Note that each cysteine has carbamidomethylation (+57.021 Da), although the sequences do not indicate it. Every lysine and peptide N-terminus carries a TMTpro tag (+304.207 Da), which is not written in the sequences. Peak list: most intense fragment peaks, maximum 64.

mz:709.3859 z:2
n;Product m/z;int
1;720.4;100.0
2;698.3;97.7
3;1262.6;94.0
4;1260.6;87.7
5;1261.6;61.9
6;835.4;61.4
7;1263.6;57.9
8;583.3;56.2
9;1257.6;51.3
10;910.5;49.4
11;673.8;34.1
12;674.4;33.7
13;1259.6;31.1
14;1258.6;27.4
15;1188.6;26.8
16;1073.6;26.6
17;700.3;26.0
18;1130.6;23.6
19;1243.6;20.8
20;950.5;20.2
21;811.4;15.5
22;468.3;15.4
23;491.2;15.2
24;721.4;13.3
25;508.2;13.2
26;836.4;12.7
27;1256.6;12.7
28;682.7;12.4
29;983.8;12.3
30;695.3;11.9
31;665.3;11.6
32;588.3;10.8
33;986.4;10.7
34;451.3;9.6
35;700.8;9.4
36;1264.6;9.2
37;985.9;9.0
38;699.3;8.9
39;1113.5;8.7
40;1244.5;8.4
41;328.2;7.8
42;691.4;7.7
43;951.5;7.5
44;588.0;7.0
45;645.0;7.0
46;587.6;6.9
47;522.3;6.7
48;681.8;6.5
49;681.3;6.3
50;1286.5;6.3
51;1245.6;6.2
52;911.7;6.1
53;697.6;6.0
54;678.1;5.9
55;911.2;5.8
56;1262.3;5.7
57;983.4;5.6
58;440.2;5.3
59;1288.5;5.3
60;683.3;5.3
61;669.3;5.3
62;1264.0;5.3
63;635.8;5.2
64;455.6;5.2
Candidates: {"YDDLVYGLR": "high, 99%"}
Elemental formula: C59[13C]7H101N13[15N]2O19
Calculated monoisotopic mass: 1416.7574 Da
Precursor mass error: -0.1 ppm
Matched intensity: 45%
Backbone bonds with an ion: 8 of 8
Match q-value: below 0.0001
Measured neutral mass: 1416.757 Da
Order taken from the database: none
Interpreted peaks: y4 at 508.2; y6 at 720.4; y7 at 835.4; y8 at 950.5; b1 at 468.3; b2 at 583.3; b3 at 698.3; b4 at 811.4; b5 at 910.5; b6 at 1073.6; b7 at 1130.6; b8 at 1243.6; y3-NH3 at 328.2; y4-NH3 at 491.2; b3-NH3 at 681.3; a1 at 440.2; p-H2O++ at 700.3; b3 M+1 at 699.3; y6 M+1 at 721.4; y7 M+1 at 836.4; y8 M+1 at 951.5; b8 M+1 at 1244.5

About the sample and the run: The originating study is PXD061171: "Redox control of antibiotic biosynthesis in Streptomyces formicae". The sample is from Streptomyces formicae. Experimental condition: material: whole-cell biomass; medium: SFM agar; time: 5 days growth. Proteins were proteolysed with trypsin. Run on Orbitrap Eclipse, fragmented with CID. MS2 resolution: low (0.5 m/z tolerance).